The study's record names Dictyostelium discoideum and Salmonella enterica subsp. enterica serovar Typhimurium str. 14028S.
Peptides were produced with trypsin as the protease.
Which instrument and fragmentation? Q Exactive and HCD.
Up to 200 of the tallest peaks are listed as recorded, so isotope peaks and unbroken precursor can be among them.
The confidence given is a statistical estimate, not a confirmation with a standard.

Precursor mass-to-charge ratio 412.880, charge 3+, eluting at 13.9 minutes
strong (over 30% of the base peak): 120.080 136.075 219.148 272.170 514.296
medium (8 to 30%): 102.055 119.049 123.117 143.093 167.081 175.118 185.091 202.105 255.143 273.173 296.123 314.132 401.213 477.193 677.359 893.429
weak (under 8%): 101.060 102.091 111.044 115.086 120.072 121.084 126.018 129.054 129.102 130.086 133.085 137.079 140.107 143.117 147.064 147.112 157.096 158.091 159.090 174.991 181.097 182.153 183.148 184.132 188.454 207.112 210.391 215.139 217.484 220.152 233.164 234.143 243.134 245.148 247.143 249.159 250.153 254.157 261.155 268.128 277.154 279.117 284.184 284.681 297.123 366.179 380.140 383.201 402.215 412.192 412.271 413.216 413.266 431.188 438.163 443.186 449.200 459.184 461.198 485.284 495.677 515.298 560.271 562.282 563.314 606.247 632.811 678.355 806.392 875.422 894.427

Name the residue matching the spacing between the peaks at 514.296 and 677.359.
The spacing of 163.063 matches tyrosine (Y), whose residue mass is 163.063.

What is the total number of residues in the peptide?
Peptide length = 10 residues.

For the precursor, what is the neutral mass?
1235.618 Da, from (m/z − 1.00728) × 3.

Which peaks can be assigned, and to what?
175.118 y1
272.170 y2
401.213 y3
514.296 y4
677.359 y5
893.429 y7
247.143 b2
560.271 b5
158.091 y1-NH3
255.143 y2-NH3
383.201 y3-H2O
875.422 y7-H2O
219.148 a2
157.096 internal-PS-CO
167.081 internal-PS-H2O
185.091 internal-PS
215.139 internal-LE-CO
243.134 internal-LE
249.159 internal-YL-CO
277.154 internal-YL
296.123 internal-PSE-H2O
314.132 internal-PSE
477.193 internal-PSEY
102.055 imm. E
120.080 imm. F
136.075 imm. Y
121.084 imm. F+i
137.079 imm. Y+i
220.152 a2+i
273.173 y2+i
297.123 internal-PSE-H2O+i
402.215 y3+i
515.298 y4+i
894.427 y7+i

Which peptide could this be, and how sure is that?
{"FVPSEYLEPR": "near certain"}

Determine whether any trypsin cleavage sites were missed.
No missed sites.

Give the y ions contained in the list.
y1, y2, y3, y4, y5 and y7.

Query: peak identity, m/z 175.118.
m/z 175.118: y1, the last residue (R), charge 1+.